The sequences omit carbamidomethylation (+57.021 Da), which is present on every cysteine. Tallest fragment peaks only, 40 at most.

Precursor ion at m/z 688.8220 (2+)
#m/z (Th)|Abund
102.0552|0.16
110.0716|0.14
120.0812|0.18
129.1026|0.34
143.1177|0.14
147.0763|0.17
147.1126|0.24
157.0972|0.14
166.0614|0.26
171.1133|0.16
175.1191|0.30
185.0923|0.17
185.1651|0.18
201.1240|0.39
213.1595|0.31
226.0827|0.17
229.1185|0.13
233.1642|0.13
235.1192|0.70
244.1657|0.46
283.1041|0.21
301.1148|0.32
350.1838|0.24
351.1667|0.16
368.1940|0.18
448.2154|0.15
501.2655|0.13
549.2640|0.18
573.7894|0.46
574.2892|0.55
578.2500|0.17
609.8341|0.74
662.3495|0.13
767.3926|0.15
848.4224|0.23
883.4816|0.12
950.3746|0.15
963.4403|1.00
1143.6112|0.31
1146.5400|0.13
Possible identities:
1. ENGIN[Deamidated]GELTSADR 99%
Modified residues: deamidation on N5
Molecular formula: C54H89N17O25
Precursor mass error: +5.7 ppm
Matched intensity: 25%
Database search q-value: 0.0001
Observed mass: 1375.629 Da
Order taken from the database: E1-G3, N5-E7, S10-D12
Annotation: 102.0552: a1, 175.1191: y1, 226.0827: b2-H2O, 283.1041: b3-H2O, 301.1148: b3, 448.2154: y4, 549.2640: y5, 662.3495: y6, 963.4403: y9

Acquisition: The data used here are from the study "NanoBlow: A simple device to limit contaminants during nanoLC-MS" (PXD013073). Sample source (organism): Mus musculus. Sample details: material: brain tryptic digest; dose: 100 ng peptide injected. Digest: trypsin. Acquisition details: instrument Q Exactive, fragmentation HCD.